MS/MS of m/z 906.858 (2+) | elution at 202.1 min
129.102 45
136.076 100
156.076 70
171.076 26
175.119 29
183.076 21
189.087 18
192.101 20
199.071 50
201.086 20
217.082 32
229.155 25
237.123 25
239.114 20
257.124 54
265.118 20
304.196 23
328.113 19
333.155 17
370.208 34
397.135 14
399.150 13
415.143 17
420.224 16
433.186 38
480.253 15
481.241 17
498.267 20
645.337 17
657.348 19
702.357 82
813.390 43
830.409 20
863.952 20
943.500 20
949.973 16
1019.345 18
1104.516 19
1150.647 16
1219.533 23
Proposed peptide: ESESC(+58.01)DC(+58.01)LQGFQLTH
Chance of being right: 0.99
Lower-ranked matches: none found
Mods: carboxymethylation on C5 and carboxymethylation on C7 | Bond coverage: 11 of 14 | Neutral mass: 1811.701 Da | Termini: one end was not made by the enzyme
Peak labels: 156.076 [y1 +H]; 257.124 [y2 +T]; 370.208 [y3 +L]; 498.267 [y4 +Q]; 645.337 [y5 +F]; 702.357 [y6 +G]; 830.409 [y7 +Q]; 943.500 [y8 +L]; 1104.516 [y9 +C(+58.01)]; 1219.533 [y10 +D]; 217.082 [b2 +ES]; 239.114 [y2-18]; 480.253 [y4-18]; 481.241 [y4-17]; 813.390 [y7-17]; 199.071 [b2-18]; 328.113 [b3-18]; 415.143 [b4-18]; 189.087 [a2]; 333.155 [int QGF]

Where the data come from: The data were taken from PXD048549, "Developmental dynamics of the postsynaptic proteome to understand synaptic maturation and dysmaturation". Species listed for the study: Callithrix jacchus and Mus musculus. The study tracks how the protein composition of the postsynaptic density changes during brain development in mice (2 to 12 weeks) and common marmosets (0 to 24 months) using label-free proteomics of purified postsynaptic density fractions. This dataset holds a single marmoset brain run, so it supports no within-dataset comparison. The sample: health: normal; time: adult; extract: postsynaptic density fraction. The protease here was trypsin. Instrument: Q Exactive HF-X; fragmentation: HCD.